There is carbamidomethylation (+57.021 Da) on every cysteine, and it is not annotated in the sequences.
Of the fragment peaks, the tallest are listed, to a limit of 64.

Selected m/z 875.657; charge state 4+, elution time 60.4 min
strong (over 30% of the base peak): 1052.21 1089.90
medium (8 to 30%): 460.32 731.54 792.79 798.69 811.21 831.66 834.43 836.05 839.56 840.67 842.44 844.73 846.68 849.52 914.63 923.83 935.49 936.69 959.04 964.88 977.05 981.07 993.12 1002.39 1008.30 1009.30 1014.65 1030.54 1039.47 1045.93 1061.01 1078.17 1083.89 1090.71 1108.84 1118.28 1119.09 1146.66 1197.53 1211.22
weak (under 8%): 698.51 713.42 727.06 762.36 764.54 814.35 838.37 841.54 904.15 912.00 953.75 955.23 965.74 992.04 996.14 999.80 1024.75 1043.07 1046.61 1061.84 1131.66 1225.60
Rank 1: KESESCDCLQGFQLTHSLGGGTGS[+27.9949]GM[+15.9949]GTLLISK (0.50) or KESESCDCLQGFQLTHSLGGGT[+27.9949]GSGM[+15.9949]GTLLISK (0.15) or something unlisted (0.35)
The doubt is over which residue is modified.
Peak assignments, assuming the first: y4+ (460.32) | y7-H2O+ (713.42) | y7+ (731.54) | y9+ (935.49) | b18-H2O++ or b30+++ (1052.21) | b18++ (1061.01) | b19++ or b31+++ (1089.90) | b20++ (1118.28) | b21++ (1146.66) | b22++ (1197.53) | b23++ (1225.60)

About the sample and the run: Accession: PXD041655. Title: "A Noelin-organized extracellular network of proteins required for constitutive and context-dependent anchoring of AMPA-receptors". The study covers Mus musculus and Rattus norvegicus. The sample: method: Orbitrap Elite, nanoLC-MS/MS, CID top-10, positive; genotype: wild type; treatment: affinity purification with anti-GluA1-4 antibody mix. Enzyme used for proteolysis: trypsin. MS/MS fragmentation: CID. Fragments were measured at unit resolution, so match them within 0.5 m/z.